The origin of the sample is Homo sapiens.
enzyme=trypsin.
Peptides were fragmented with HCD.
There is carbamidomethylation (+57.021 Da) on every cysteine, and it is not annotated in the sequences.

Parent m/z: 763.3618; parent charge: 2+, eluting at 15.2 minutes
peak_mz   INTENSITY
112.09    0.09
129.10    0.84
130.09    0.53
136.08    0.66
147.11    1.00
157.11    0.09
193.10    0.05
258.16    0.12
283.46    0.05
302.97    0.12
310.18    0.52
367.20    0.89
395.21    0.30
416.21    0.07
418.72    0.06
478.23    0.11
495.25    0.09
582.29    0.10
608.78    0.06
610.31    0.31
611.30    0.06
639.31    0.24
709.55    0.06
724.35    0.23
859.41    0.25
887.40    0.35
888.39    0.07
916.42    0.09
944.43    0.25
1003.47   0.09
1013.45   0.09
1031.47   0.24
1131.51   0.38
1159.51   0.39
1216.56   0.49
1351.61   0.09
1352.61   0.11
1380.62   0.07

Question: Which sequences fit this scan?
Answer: RTHSQGGYGSQGYK (0.99)

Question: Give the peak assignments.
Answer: 112.09 R-NH3 immonium; 129.10 y1-H2O; 130.09 y1-NH3; 136.08 Y immonium; 147.11 y1; 258.16 b2; 310.18 y2; 367.20 y3; 395.21 b3; 478.23 y4-NH3; 495.25 y4; 582.29 y5; 608.78 b12++; 610.31 b5; 639.31 y6; 724.35 b7; 887.40 b8; 916.42 y9; 944.43 b9; 1003.47 a10; 1013.45 b10-H2O; 1031.47 b10; 1131.51 y11; 1159.51 b11; 1216.56 b12; 1351.61 y13-H2O; 1352.61 y13-H2O isotope

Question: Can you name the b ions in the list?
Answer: b2, b3, b5, b7, b8, b9, b10, b11 and b12.

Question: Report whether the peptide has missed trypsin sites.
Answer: Cleavage was missed after R1, for a total of 1.